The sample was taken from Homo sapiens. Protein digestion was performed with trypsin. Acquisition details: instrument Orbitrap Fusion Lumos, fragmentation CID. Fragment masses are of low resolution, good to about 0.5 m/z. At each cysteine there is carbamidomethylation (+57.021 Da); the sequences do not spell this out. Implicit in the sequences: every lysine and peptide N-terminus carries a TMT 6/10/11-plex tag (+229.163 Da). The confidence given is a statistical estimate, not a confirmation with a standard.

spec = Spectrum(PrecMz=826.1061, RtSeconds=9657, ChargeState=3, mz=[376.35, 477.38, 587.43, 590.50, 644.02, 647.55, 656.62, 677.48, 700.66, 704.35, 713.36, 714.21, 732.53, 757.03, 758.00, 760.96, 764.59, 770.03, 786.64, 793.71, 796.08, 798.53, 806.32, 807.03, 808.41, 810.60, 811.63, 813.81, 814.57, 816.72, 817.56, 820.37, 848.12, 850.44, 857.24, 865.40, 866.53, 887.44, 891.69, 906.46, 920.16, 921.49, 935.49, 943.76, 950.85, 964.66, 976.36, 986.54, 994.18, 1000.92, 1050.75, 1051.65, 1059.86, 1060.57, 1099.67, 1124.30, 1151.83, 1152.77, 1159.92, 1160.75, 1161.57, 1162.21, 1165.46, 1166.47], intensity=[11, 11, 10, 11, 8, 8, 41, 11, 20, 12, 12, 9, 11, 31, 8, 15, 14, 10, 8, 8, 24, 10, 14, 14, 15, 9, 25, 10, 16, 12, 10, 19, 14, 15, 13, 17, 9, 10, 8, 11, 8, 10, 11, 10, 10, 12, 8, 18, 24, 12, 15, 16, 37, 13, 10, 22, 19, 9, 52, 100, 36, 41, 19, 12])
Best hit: no reliable match
Measured neutral mass: 2475.296 Da